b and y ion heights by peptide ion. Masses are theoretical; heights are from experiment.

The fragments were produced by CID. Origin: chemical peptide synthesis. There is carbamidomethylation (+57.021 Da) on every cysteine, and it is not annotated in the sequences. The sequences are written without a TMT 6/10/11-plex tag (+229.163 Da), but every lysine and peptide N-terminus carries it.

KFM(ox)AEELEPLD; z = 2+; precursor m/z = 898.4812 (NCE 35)
(344.18 13) y3
(473.22 1) y4
(541.31 5) b5++
(586.31 2) y5
(587.43 3) b1
(605.83 18) b6++
(662.37 25) b7++
(726.89 100) b8++
(734.50 3) b2
(775.42 25) b9++
(831.96 30) b10++
(844.39 2) y7
(881.53 5) b3
(952.57 2) b4
(1081.61 3) b5
(1210.65 5) b6
(1323.74 7) b7
(1452.78 36) b8

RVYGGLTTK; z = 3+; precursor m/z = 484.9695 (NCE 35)
(188.64 1) y1++
(193.64 5) b1++
(239.17 1) y2++
(243.17 2) b2++
(289.69 2) y3++
(324.71 5) b3++
(346.23 2) y4++
(353.22 6) b4++
(374.74 1) y5++
(376.28 52) y1
(381.73 19) b5++
(386.27 5) b1
(403.25 6) y6++
(438.27 34) b6++
(477.32 67) y2
(484.78 1) y7++
(488.79 4) b7++
(534.32 6) y8++
(539.32 12) b8++
(578.37 54) y3
(648.40 100) b3
(691.46 5) y4
(705.42 1) b4
(748.48 4) y5
(762.45 8) b5
(805.50 5) y6
(875.53 10) b6
(968.56 2) y7
(976.58 2) b7
(1077.63 1) b8

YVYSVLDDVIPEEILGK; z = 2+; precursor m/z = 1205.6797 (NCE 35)
(376.28 6) y1
(393.23 5) b1
(433.30 5) y2
(492.30 14) b2
(546.38 11) y3
(613.88 2) y9++
(655.37 12) b3
(659.47 7) y4
(728.91 2) y11++
(742.40 15) b4
(788.51 2) y5
(841.47 15) b5
(917.55 2) y6
(954.55 10) b6
(960.03 2) y15++
(1014.60 100) y7
(1069.58 29) b7
(1127.69 22) y8
(1184.60 35) b8
(1226.76 14) y9
(1283.67 28) b9
(1341.78 14) y10
(1396.76 40) b10
(1456.81 11) y11
(1569.89 17) y12
(1622.85 1) b12
(1668.96 3) y13
(1751.89 7) b13
(1755.99 5) y14
(1864.98 1) b14
(1978.06 3) b15

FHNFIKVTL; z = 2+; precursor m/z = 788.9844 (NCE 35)
(377.24 18) b1
(514.30 14) b2
(600.87 7) y8++
(623.38 67) b6++
(628.34 15) b3
(672.91 100) b7++
(689.48 25) y4
(723.44 32) b8++
(802.56 15) y5
(888.49 17) b5
(949.63 18) y6
(1063.67 26) y7
(1200.73 28) y8